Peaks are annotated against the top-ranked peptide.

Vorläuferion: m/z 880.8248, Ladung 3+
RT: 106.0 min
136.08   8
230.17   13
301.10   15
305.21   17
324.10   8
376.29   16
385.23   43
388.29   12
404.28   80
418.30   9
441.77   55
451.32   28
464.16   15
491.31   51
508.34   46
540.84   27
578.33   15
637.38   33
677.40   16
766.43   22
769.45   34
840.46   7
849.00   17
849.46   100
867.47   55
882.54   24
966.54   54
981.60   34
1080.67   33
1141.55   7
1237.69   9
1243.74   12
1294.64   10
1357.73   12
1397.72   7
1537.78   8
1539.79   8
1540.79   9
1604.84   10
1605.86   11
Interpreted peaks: 136.08 is Y immonium | 305.21 is tag ion | 324.10 is int(YC[Carbamidomethyl]) | 376.29 is a1 | 404.28 is b1 | 451.32 is y1 | 508.34 is y2 | 578.33 is int(PPNGLV) | 637.38 is y3 | 766.43 is y4 | 769.45 is b5 | 849.46 is y5-18 | 867.47 is y5 | 882.54 is b6 | 966.54 is y6 | 981.60 is b7 | 1080.67 is b8 | 1237.69 is y9 | 1243.74 is b9 | 1397.72 is y10
Suggested sequence: [TMTpro]-VPPNGLVVYC[Carbamidomethyl]GTIVTEEGK[TMTpro] [confident]
Modifications: a TMTpro tag on the N-terminus, carbamidomethylation on C10 and a TMTpro tag on K19 | Formula: C106[13C]14H196N24[15N]4O35S | Calculated mass: 2639.4490 Da | Precursor mass error: +1.4 ppm | Explained intensity: 64% | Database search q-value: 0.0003 | Protein match: Eukaryotic peptide chain release factor subunit 1 (ETF1, P62495) | Location: 88-106 | Species: Homo sapiens | Measured neutral mass: 2639.453 Da

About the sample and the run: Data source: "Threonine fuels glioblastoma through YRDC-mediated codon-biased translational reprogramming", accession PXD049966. Biological source: Homo sapiens. The study asks how threonine and the tRNA t6A-modifying enzyme YRDC support elevated translation in glioblastoma stem cells. Proteomes of patient-derived glioblastoma stem cells grown in control or threonine-altered medium were compared using multiplexed TMTpro labelling. Recorded for this sample: strain: GSC456; material: glioblastoma stem cells; health: glioblastoma; fraction: 04. Protein cleavage by trypsin. Mass spectrometer: Orbitrap Fusion Lumos. Fragmentation method: HCD.